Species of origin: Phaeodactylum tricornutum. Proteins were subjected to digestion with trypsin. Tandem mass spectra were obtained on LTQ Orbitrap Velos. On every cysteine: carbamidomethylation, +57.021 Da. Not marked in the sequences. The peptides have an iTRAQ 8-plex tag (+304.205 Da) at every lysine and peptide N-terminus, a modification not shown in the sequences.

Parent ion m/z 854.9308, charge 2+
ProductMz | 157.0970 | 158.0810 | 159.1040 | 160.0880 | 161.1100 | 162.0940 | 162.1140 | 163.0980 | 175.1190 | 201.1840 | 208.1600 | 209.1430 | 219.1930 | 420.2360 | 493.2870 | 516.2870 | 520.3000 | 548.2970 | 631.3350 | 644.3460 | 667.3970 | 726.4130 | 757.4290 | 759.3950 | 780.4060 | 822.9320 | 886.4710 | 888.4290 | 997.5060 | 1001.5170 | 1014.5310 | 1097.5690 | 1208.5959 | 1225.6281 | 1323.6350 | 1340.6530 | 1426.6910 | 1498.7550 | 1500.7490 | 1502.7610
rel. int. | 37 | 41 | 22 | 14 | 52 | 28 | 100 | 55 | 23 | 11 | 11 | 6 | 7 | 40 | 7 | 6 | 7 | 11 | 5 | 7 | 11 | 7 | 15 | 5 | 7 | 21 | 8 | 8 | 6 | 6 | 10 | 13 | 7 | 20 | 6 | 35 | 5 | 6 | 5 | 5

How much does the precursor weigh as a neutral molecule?
1707.847 Da; that is (m/z − 1.00728) times 2.

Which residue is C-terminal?
Arginine, written R.

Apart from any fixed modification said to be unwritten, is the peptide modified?
Yes. To report: oxidation on M3.

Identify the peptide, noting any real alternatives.
DQM[+15.9949]QELQAQAAR (secure)

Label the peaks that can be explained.
y1+ at 175.1190 | y5+ at 516.2870 | y6+ at 644.3460 | y7+ at 757.4290 | y8+ at 886.4710 | y9+ at 1014.5310 | b1+ at 420.2360 | b2+ at 548.2970 | y9-NH3+ at 997.5060 | y10-CH4SO+ at 1097.5690 | y11-CH4SO+ at 1225.6281 | b3-CH4SO+ at 631.3350 | b4-CH4SO+ at 759.3950 | b5-CH4SO+ at 888.4290 | b6-CH4SO+ at 1001.5170 | a2+ at 520.3000 | parent-CH4SO++ at 822.9320